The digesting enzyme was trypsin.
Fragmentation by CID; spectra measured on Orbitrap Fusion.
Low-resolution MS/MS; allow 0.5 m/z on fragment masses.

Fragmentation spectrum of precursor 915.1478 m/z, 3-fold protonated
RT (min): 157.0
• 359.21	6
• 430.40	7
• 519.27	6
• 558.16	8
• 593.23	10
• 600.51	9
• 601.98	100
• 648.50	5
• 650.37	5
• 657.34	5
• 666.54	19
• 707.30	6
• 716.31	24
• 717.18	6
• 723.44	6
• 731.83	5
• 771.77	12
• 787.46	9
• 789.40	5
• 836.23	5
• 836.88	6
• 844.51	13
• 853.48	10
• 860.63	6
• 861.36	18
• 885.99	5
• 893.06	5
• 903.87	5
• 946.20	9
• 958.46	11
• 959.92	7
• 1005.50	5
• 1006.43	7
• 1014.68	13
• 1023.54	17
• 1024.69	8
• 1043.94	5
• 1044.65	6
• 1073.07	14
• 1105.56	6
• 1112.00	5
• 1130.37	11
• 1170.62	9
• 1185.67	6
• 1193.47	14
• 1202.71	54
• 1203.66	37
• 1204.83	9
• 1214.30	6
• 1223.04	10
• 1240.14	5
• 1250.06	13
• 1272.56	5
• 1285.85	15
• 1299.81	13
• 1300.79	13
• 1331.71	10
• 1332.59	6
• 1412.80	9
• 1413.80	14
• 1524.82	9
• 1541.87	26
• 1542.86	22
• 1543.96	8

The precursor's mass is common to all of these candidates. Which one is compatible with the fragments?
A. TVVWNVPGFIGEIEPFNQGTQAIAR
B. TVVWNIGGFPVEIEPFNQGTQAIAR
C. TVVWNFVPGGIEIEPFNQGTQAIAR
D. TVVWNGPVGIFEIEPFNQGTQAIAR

Answer: D
Compare the matched b and y ions: 21 for A, 20 for B, 19 for C and 25 for D.

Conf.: near certain
Fragment matches: y3 = 359.21, y4 = 430.40, y7 = 716.31, y8 = 844.51, y9 = 958.46, y10 = 1105.56, y11 = 1202.71, y11++ = 601.98, y12 = 1331.71, y12++ = 666.54, y14++ = 787.46, y15++ = 861.36, y17++ = 946.20, y19++ = 1043.94, y22++ = 1223.04, b6 = 657.34, b8 = 853.48, b10 = 1023.54, b11 = 1170.62, b12 = 1299.81, b12++ = 650.37, b13 = 1412.80, b14 = 1541.87, b14++ = 771.77, b18++ = 1014.68, b22++ = 1193.47, b23++ = 1250.06, y11-NH3 = 1185.67, b14-NH3 = 1524.82, y7 isotope = 717.18, b10 isotope = 1024.69, y11 isotope = 1203.66, b12 isotope = 1300.79, y12 isotope = 1332.59, b14 isotope = 1542.86